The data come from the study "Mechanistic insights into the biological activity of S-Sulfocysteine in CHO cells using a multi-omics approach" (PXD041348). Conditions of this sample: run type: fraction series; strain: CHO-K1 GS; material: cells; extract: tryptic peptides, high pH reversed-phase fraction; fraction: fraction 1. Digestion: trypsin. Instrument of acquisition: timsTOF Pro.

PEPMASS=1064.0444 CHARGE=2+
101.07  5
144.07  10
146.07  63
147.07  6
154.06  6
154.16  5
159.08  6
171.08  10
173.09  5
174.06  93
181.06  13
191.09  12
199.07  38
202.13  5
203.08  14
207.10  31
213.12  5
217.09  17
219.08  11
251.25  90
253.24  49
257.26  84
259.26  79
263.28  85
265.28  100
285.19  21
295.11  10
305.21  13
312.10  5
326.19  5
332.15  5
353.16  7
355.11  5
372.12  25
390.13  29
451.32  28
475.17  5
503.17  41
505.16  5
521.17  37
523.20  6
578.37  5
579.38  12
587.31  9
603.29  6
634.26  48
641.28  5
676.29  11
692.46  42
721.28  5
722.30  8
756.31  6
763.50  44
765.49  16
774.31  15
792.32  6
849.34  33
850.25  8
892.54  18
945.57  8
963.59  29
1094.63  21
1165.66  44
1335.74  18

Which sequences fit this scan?
  [Acetyl]-MESMLSAGIAMAEALQK[TMTpro] - very high

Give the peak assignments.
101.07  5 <Imm-Q>
144.07  10 <none>
146.07  63 <a(1)>
147.07  6 <none>
154.06  6 <none>
154.16  5 <none>
159.08  6 <none>
171.08  10 <none>
173.09  5 <none>
174.06  93 <b(1)>
181.06  13 <none>
191.09  12 <int(SM-CO)>
199.07  38 <none>
202.13  5 <none>
203.08  14 <int(AM)>
207.10  31 <none>
213.12  5 <none>
217.09  17 <none>
219.08  11 <int(SM)>
251.25  90 <none>
253.24  49 <none>
257.26  84 <none>
259.26  79 <none>
263.28  85 <none>
265.28  100 <none>
285.19  21 <none>
295.11  10 <none>
305.21  13 <cleaved tag>
312.10  5 <none>
326.19  5 <none>
332.15  5 <none>
353.16  7 <none>
355.11  5 <none>
372.12  25 <b(3)-H2O>
390.13  29 <b(3)>
451.32  28 <y(1)>
475.17  5 <none>
503.17  41 <b(4)-H2O>
505.16  5 <none>
521.17  37 <b(4)>
523.20  6 <none>
578.37  5 <none>
579.38  12 <y(2)>
587.31  9 <none>
603.29  6 <none>
634.26  48 <b(5)>
641.28  5 <none>
676.29  11 <none>
692.46  42 <y(3)>
721.28  5 <b(6)>
722.30  8 <none>
756.31  6 <none>
763.50  44 <y(4)>
765.49  16 <none>
774.31  15 <b(7)-H2O>
792.32  6 <b(7)>
849.34  33 <b(8)>
850.25  8 <none>
892.54  18 <y(5)>
945.57  8 <y(6)-H2O>
963.59  29 <y(6)>
1094.63  21 <y(7)>
1165.66  44 <y(8)>
1335.74  18 <y(10)>